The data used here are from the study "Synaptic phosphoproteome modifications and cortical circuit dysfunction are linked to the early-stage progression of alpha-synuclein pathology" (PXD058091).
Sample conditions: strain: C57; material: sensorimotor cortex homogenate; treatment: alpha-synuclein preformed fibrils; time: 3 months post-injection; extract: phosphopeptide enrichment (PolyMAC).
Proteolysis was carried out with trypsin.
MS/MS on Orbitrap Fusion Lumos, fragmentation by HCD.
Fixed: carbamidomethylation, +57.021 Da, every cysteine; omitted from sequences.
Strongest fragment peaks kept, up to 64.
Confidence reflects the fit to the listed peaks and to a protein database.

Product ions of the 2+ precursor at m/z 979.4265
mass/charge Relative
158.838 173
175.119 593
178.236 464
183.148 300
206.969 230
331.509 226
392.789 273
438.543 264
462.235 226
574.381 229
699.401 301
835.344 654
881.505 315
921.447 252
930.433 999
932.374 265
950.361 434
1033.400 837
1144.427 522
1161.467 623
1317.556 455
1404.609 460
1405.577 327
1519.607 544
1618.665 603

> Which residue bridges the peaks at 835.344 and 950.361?
The observed gap, 115.017, agrees with the residue mass of aspartate (D), 115.027.

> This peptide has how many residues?
Peptide length = 17 residues.

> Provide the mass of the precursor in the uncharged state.
First m/z − 1.00728, then × 2: 1956.838 Da.

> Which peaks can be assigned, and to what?
y1 at 175.119; y4 at 462.235; y7 at 835.344; y8 at 950.361; b7 at 699.401; y8-H2O at 932.374; y9-H3PO4 at 1033.400; y10-H3PO4 at 1161.467; y12-H3PO4 at 1317.556; y13-H3PO4 at 1404.609; y14-H3PO4 at 1519.607; y15-H3PO4 at 1618.665; parent-H3PO4^2 at 930.433

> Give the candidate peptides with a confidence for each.
KIVDSGVQT[Phospho]DDEETADR
Chance of being right: 99%

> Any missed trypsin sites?
The missed-cleavage count is 1, with no cut after K1.

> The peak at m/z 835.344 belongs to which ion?
At m/z 835.344: y7, corresponding to the last 7 residues (DEETADR), charge 1+.

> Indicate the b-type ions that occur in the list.
b7.